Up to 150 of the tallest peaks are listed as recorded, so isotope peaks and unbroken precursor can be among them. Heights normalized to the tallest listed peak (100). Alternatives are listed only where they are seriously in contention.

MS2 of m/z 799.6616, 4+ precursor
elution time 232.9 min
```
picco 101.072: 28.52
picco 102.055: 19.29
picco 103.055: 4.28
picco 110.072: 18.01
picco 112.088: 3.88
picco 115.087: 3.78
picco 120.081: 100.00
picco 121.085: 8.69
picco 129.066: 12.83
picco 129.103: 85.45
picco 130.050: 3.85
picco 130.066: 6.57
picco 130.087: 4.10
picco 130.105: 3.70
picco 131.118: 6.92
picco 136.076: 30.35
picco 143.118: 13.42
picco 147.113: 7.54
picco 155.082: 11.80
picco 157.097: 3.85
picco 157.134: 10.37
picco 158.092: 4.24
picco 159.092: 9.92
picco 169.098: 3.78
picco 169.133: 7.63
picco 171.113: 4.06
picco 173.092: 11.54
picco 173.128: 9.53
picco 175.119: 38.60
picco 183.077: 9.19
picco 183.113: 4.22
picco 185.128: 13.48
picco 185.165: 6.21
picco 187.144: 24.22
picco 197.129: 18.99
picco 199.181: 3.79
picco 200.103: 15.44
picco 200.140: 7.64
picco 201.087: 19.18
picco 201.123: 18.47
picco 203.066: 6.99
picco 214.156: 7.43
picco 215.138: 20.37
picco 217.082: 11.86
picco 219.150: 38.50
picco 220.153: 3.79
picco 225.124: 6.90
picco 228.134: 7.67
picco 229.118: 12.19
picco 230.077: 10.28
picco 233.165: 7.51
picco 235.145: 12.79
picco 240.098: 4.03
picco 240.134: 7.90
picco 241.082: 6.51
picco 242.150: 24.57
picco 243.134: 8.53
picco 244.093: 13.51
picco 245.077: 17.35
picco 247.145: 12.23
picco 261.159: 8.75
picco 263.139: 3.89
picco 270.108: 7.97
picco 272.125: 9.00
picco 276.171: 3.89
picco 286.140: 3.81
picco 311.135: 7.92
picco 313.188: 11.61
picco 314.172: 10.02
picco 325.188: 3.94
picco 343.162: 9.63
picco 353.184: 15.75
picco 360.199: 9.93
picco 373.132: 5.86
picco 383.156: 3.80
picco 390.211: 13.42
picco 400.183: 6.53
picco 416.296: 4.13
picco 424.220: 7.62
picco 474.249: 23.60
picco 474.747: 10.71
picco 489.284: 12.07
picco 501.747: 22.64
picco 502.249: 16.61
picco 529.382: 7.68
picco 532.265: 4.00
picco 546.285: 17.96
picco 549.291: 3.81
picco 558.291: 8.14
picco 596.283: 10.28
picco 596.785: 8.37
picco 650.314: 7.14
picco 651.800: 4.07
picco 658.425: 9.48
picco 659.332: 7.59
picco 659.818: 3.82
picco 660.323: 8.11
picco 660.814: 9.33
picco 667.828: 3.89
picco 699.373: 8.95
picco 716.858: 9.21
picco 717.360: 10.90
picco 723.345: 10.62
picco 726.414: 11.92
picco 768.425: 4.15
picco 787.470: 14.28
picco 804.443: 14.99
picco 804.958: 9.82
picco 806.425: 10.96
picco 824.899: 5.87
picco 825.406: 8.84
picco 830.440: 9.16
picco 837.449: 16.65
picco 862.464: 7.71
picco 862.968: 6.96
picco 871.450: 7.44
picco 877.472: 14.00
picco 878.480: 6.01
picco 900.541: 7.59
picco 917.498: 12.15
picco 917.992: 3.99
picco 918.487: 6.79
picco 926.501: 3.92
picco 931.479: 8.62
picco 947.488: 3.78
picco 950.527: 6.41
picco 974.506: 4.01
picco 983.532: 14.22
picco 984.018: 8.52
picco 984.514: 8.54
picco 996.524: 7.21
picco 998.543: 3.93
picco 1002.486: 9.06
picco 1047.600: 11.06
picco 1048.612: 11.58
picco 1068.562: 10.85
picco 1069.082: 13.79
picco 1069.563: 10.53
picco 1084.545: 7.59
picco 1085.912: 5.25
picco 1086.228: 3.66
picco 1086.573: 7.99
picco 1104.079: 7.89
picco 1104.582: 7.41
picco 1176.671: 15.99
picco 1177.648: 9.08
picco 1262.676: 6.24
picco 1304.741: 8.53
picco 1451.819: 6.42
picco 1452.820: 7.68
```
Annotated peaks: 101.072 imm. Q, 102.055 imm. E, 112.088 imm. R-NH3, 120.081 imm. F, 121.085 imm. F iso1, 158.092 y1-NH3, 175.119 y1, 200.140 y3-NH3^2, 219.150 a2, 220.153 a2 iso1, 242.150 internal-AGI, 247.145 b2, 272.125 internal-GVD, 286.140 internal-DLG, 343.162 internal-NDL, 373.132 internal-DEAG, 400.183 internal-NDLG, 416.296 y3, 529.382 y4, 658.425 y5, 726.414 y11^2, 787.470 y6, 900.541 y7, 917.498 y15-NH3^2, 917.992 y15-NH3^2 iso1, 918.487 y15-NH3^2 iso2, 974.506 y16-H2O^2, 983.532 y16^2, 1047.600 y8, 1048.612 y8 iso1, 1068.562 y18^2, 1104.079 y19^2, 1104.582 y19^2 iso1, 1176.671 y9, 1304.741 y10, 1451.819 y11, 1452.820 y11 iso1
Potential peptides:
#1 FVNDLGVDEAGIDQDGVFKEFLEEIIKR, probability 90%
PTMs: none
Monoisotopic mass: 3194.6136 Da
Explained intensity: 31%
From protein: Ubiquitin-protein ligase E3B (UBE3B, Q7Z3V4)
Residues: 714-741
Order not shown by the fragments: F1-V2, N3-E9, G11-I12, D13-V17, I26-K27

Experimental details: Sample organism: Homo sapiens. Recorded for this sample: material: primary fibroblasts; treatment: untreated control; extract: cytoplasmic fraction; method: LC-MS/MS data-dependent, Q Exactive, label-free. Proteolysis was carried out with trypsin. Fragmentation by HCD.